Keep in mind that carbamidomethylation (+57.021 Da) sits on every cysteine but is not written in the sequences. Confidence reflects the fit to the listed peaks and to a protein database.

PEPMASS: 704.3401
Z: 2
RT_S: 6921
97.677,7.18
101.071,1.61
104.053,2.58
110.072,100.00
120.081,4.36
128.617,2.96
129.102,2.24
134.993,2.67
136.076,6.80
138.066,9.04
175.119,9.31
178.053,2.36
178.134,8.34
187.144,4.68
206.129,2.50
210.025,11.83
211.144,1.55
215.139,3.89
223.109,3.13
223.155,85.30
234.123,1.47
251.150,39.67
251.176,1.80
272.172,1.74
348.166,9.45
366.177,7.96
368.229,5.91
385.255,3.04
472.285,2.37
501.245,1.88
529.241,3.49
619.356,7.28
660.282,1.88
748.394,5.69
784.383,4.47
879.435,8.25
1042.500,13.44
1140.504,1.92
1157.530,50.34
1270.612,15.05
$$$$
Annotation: {"175.119": "y1", "385.255": "y3", "472.285": "y4", "619.356": "y5", "748.394": "y6", "879.435": "y7", "1042.500": "y8", "1157.530": "y9", "1270.612": "y10", "251.150": "b2", "366.177": "b3", "529.241": "b4", "660.282": "b5", "368.229": "y3-NH3", "1140.504": "y9-NH3", "348.166": "b3-H2O", "223.155": "a2", "501.245": "a4", "211.144": "int PL", "104.053": "imm M", "110.072": "imm H", "120.081": "imm F", "136.076": "imm Y"}
Peptide call: HIDYMEFSPLR (very high)
Chemical formula: C64H94N16O18S
Calculated monoisotopic mass: 1406.6653 Da
Explained intensity: 84%
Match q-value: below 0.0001
Protein: RESC1/2 CYTH-like domain-containing protein (LtaPh_3329700, A0A640KR83)
Position in protein: 195-205
Neutral mass: 1406.666 Da
Order not fixed by the main ion series: P9-L10

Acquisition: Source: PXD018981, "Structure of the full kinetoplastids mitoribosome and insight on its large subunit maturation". Organisms in this study: Leishmania tarentolae and Trypanosoma cruzi cruzi. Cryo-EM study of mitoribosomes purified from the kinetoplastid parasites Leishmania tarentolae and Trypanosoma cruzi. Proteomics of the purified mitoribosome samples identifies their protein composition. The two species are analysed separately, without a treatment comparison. Digest: trypsin. Recorded with HCD fragmentation (instrument: Q Exactive).